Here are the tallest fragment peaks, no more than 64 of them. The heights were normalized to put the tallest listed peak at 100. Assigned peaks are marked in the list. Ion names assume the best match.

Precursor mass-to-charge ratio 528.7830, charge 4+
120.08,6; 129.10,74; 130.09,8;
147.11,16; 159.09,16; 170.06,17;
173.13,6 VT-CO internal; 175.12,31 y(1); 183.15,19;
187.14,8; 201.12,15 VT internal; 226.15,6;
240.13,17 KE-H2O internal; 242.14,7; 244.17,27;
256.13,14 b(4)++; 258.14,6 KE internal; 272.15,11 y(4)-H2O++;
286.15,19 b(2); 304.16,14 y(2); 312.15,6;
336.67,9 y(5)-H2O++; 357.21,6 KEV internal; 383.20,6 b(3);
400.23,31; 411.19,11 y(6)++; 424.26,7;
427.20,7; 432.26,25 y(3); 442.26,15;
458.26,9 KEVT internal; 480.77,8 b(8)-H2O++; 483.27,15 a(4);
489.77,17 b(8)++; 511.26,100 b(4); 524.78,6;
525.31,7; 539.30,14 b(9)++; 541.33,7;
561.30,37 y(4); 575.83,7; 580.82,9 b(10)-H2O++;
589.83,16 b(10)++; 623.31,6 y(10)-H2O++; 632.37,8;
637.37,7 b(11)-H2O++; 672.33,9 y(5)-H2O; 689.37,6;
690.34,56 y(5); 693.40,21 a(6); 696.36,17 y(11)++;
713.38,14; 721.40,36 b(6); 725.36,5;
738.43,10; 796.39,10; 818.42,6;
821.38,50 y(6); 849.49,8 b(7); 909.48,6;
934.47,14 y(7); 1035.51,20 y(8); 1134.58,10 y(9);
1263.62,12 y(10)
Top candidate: REPQPIKEVTIMEEKER - almost certain, 99%
Monoisotopic mass: 2111.1045 Da | Precursor error: -0.8 ppm | Matched intensity: 65% | Protein: Titin (TTN, Q8WZ42) | Taxon: Homo sapiens

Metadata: Sample: Homo sapiens. The sample: clinical group: histologically normal; time: fetal; material: heart; extract: basic reversed-phase peptide fractionation; method: basic reversed-phase fractionation, LTQ Orbitrap Elite; fraction: 13. Proteolysis was carried out with trypsin. Tandem mass spectra were obtained by HCD.